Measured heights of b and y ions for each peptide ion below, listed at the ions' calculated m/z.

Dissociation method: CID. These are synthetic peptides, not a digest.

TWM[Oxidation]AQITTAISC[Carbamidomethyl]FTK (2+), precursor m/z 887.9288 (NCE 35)
288.134  6 (b2)
395.229  8 (y3)
435.170  6 (b3)
506.207  8 (b4)
555.260  20 (y4)
634.265  18 (b5)
635.329  4 (y11²⁺)
642.292  84 (y5)
670.848  4 (y12²⁺)
744.365  22 (y13²⁺)
747.349  41 (b6)
755.376  47 (y6)
826.413  31 (y7)
837.405  10 (y14²⁺)
848.397  16 (b7)
927.460  35 (y8)
949.445  8 (b8)
1020.482  18 (b9)
1028.508  100 (y9)
1133.566  39 (b10)
1141.592  57 (y10)
1220.598  10 (b11)
1269.651  20 (y11)
1340.688  31 (y12)
1380.629  2 (b12)
1487.723  16 (y13)
1527.697  4 (b13)
1628.745  8 (b14)

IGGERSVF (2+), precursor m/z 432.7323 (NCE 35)
166.086  48 (y1)
171.113  14 (b2)
228.134  2 (b3)
265.155  3 (y2)
300.659  2 (b6²⁺)
347.680  4 (y6²⁺)
350.193  22 (b7²⁺)
357.177  3 (b4)
376.190  2 (y7²⁺)
508.288  7 (y4)
513.278  5 (b5)
600.310  5 (b6)
637.330  3 (y5)
694.352  43 (y6)
699.378  100 (b7)
751.373  61 (y7)

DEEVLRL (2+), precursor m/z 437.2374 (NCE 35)
132.102  7 (y1)
245.077  61 (b2)
288.203  28 (y2)
315.203  2 (y5²⁺)
371.690  61 (b6²⁺)
374.119  38 (b3)
379.724  3 (y6²⁺)
401.287  69 (y3)
473.188  38 (b4)
500.355  53 (y4)
586.272  13 (b5)
629.398  100 (y5)
742.373  37 (b6)